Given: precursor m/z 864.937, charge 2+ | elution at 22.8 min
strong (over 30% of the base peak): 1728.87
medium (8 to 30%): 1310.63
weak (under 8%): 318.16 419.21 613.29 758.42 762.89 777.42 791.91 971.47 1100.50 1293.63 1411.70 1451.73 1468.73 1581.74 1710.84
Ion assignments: precursor at 1728.87, y11 at 1310.63, y12 at 1411.70, y5 at 613.29, b13 at 1468.73, y9 at 1100.50, y11-NH3 at 1293.63, y8 at 971.47, y13²⁺ at 762.89, b7 at 758.42
Possible identities:
#1 FGLTPIENMLSHQLE, probability 0.99
Cleavages seen: 7 of 14
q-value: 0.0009
From protein: Peptidase M24 domain-containing protein (CELE_W08E12.7, Q9N5B3)
Protein positions: 188-202
Stretches of unproven order: F1-G2, P5-I6, N8-L10, S11-Q13, L14-E15

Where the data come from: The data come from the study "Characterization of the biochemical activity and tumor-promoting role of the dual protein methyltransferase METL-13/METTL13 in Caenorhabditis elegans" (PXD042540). organism=Caenorhabditis elegans. Digestion: Glu-C.